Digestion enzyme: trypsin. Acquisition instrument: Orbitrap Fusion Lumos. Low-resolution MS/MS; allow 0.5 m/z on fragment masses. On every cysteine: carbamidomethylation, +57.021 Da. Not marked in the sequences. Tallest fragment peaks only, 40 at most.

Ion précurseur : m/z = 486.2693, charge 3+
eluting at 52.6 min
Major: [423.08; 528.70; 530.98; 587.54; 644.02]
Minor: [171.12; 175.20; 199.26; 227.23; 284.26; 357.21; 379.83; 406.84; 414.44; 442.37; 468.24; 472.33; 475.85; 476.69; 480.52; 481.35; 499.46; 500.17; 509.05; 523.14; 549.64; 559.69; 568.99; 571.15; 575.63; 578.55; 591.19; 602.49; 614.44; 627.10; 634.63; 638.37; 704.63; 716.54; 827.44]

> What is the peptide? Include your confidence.
GLLLTDPVERGMR
Assignment confidence: 0.99
Alternatives: none found

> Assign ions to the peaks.
423.08: y7^2; 587.54: y10^2; 644.02: y11^2; 530.98: y9^2; 578.55: y10-18^2; 284.26: b3; 171.12: b2; 175.20: y1

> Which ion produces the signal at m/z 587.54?
The ion at m/z 587.54 is y10^2, corresponding to the last 10 residues (LTDPVERGMR), charge 2+.